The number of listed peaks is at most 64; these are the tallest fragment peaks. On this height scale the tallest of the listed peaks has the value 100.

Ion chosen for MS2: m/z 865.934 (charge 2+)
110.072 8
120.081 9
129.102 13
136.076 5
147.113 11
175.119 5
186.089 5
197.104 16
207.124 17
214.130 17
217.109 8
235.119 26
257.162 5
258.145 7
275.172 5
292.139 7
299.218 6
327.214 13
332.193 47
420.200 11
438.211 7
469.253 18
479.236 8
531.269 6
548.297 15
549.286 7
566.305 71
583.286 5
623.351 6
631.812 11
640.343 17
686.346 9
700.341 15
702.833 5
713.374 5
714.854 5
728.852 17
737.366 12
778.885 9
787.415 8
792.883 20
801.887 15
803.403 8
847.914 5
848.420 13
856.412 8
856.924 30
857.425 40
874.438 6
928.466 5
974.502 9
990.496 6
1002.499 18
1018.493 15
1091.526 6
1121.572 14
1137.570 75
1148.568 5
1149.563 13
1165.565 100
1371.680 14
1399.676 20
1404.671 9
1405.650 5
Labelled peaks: nothing assigned
Proposed peptide: unidentified
Neutral mass: 1729.853 Da

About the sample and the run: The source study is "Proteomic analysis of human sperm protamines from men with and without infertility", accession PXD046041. The sample was sourced from Homo sapiens. The proteins had been digested by trypsin. Acquired on Orbitrap Fusion Lumos.